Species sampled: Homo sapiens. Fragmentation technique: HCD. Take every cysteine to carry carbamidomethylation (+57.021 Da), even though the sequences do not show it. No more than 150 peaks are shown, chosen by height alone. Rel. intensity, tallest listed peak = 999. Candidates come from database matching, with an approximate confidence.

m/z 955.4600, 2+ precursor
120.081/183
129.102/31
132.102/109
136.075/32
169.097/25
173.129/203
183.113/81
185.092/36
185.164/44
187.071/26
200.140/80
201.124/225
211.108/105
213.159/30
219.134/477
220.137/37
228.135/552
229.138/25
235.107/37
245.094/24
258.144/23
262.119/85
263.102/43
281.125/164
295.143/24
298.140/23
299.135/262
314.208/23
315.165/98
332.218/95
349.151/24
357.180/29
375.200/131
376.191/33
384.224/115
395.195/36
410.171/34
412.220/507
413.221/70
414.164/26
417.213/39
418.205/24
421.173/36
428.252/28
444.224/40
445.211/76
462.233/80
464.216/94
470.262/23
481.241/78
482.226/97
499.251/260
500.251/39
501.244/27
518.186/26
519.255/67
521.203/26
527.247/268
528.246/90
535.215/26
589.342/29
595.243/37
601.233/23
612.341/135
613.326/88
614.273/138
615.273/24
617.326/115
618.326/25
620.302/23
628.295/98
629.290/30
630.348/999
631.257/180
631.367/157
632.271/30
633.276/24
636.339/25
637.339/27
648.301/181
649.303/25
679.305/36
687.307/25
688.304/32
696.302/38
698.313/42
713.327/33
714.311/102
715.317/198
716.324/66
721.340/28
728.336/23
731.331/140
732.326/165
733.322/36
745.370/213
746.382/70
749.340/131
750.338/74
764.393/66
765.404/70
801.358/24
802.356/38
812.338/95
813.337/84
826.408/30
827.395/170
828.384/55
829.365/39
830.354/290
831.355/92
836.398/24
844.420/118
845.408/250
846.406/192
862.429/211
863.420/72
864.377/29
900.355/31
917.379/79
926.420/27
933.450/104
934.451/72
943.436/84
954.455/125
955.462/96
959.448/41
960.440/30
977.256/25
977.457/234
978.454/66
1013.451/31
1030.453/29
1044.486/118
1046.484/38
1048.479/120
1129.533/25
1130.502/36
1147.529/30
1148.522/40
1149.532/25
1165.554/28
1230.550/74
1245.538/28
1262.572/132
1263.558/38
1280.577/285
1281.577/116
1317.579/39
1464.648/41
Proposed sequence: LNFSGETLDSTDPSNLSL (confidence 99%)
Error: +5.3 ppm; Explained intensity: 60%; Protein: NLR family member X1 (NLRX1, Q86UT6); Location: 404-421; Measured neutral mass: 1908.905 Da; Order not shown by the fragments: L1-N2, S10-T11, P13-S14
Interpreted peaks:
- y1+, 132.102
- y2+, 219.134
- y3+, 332.218
- y6+, 630.348
- y7+, 745.370
- y9+, 933.450
- y10+, 1048.479
- b2+, 228.135
- b3+, 375.200
- b4+, 462.233
- b5+, 519.255
- b6+, 648.301
- b7+, 749.340
- b8+, 862.429
- b9+, 977.457
- b12+, 1280.577
- b14+, 1464.648
- y2-H2O+, 201.124
- y3-H2O+, 314.208
- y4-H2O+, 428.252
- y6-H2O+, 612.341
- y6-NH3+, 613.326
- y7-NH3+, 728.336
- b2-NH3+, 211.108
- b4-H2O+, 444.224
- b4-NH3+, 445.211
- b5-H2O+, 501.244
- b7-H2O+, 731.331
- b7-NH3+, 732.326
- b8-H2O+, 844.420
- b8-NH3+, 845.408
- b9-H2O+, 959.448
- b10-H2O+, 1046.484
- b11-H2O+, 1147.529
- b11-NH3+, 1148.522
- a2+, 200.140
- a6+, 620.302
- internal-PS, 185.092
- internal-GE, 187.071
- internal-FS, 235.107
- internal-NF, 262.119
- internal-PSN-H2O, 281.125
- internal-PSN, 299.135
- internal-SNL, 315.165
- internal-NFS, 349.151
- internal-PSNL, 412.220
- internal-DPSN, 414.164
- internal-FSGE, 421.173
- internal-PSNLS, 499.251
- immonium F, 120.081
- y2+ M+1, 220.137
- b2+ M+1, 229.138
- internal-PSNL M+1, 413.221
- internal-PSNLS M+1, 500.251
- b6+ M+1, 649.303
- b7+ M+1, 750.338
- b8-NH3+ M+1, 846.406
- y9+ M+1, 934.451
- b9+ M+1, 978.454
- b11-NH3+ M+1, 1149.532
- b12+ M+1, 1281.577